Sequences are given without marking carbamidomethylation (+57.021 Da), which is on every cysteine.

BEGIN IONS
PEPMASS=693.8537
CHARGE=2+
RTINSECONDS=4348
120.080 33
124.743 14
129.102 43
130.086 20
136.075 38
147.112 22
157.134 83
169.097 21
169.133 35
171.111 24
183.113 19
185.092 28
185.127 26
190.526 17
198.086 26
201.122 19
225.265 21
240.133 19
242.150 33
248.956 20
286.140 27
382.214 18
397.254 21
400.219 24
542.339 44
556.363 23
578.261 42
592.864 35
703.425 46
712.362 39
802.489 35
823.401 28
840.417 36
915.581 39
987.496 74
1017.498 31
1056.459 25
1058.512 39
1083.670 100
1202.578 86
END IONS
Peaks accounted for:
1202.578,y(11)
157.134,a(2)
987.496,y(8)
129.102,y(1)-H2O
712.362,y(6)
1058.512,y(9)
840.417,y(7)
242.150,b(3)
120.080,imm F
823.401,y(7)-NH3
185.127,b(2)
400.219,b(5)
171.111,internal LG
147.112,y(1)
397.254,y(3)
130.086,y(1)-NH3
382.214,b(5)-H2O
Proposed peptide: ALGSAFQDAEHLK (99%)
Formula: C61H95N17O20; Cleavages seen: 8 of 12; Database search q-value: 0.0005; Source protein: Tonsoku-like protein (TONSL, Q96HA7); Position in protein: 1180-1192; Protein's organism: Homo sapiens; Order taken from the database: A1-L2, D8-E10, H11-L12

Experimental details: Material from Homo sapiens was analysed. Experimental condition: strain: HEK293T; material: cells; genotype: 3x-FLAG-viperin overexpression; treatment: anti-FLAG pull-down; extract: anti-FLAG immunoprecipitation. The protease used was trypsin. The instrument in this experiment was Orbitrap Fusion; ions were fragmented by HCD.